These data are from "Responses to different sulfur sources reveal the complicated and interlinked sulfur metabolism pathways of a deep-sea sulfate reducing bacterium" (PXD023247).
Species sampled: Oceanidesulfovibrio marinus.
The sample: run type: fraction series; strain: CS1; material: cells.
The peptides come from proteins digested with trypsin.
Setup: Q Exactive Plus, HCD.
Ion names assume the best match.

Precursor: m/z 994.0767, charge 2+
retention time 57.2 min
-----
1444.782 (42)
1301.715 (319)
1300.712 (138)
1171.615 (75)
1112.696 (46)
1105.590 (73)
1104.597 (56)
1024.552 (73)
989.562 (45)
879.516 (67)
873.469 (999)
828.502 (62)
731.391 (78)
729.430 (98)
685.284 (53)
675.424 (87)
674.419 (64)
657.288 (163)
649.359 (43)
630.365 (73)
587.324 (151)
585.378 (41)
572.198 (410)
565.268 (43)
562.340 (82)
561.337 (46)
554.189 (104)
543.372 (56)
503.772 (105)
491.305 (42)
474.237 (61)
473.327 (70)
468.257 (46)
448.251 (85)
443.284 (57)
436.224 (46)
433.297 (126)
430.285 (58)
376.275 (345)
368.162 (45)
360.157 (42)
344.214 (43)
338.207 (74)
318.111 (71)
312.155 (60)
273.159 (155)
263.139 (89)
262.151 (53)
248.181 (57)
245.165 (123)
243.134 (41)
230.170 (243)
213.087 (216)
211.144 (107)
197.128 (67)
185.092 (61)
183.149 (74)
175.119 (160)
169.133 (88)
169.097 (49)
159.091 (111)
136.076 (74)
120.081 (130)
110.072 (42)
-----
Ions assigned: [(175.119, "y1 +R"), (630.365, "y5"), (587.324, "y10^2+"), (1444.782, "y13 +LSA"), (430.285, "b2 +(+229.16)-SL"), (543.372, "b3 +L"), (873.469, "y7-17"), (120.081, "F immonium"), (230.170, "tag ion")]
Candidate sequences:
- (+229.16)-SLLLSAGPELFNELVR (confidence 90%)
Molecular formula: C88[13C]4H152N21[15N]O26; Precursor mass error: +1.8 ppm; Bonds covered: 5 of 15; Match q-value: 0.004; Species: Oceanidesulfovibrio marinus; Order not fixed by the main ion series: S1-L2, L4-A6, G7-F11, N12-V15